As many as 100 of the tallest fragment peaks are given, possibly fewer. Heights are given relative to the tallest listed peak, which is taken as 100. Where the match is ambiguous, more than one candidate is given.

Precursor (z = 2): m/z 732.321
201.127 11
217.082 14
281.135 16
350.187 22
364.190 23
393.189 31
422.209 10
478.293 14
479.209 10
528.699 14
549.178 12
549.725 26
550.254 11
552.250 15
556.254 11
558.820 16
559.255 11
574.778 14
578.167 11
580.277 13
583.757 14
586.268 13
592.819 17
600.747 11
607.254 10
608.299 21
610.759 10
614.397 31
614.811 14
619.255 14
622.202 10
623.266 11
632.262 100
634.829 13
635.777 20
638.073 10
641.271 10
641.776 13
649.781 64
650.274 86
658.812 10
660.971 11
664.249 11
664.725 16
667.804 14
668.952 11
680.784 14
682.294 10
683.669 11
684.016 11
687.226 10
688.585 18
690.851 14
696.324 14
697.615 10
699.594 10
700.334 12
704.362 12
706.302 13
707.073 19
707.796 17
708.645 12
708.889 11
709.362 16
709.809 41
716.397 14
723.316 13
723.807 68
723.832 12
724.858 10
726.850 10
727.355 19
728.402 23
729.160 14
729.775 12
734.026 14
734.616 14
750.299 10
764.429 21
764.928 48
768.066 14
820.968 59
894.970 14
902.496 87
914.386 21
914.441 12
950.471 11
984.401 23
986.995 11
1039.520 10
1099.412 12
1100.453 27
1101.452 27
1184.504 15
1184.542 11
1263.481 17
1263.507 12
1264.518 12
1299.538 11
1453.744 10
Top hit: SIYGEKFDDENF
Probability: 45%
Assignments:
* 914.386 = y(7)
* 1100.453 = y(9)
* 1263.507 = y(10)
* 632.262 = y(10)^2+
* 201.127 = b(2)
* 364.190 = b(3)
* 550.254 = b(5)
* 1184.504 = b(10)
* 649.781 = b(11)^2+
* 622.202 = y(5)-17
* 623.266 = y(10)-18^2+
* 583.757 = b(10)-18^2+
* 641.271 = b(11)-17^2+
* 723.316 = precursor-18^2+
* 723.807 = precursor-17^2+
* 641.776 = b(11)-17^2+ isotope
* 1101.452 = y(9) isotope
* 1264.518 = y(10) isotope

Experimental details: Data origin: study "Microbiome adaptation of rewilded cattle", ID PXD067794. Biological source: Bos taurus. Enzymatic digestion was performed using trypsin. Instrument: timsTOF Pro.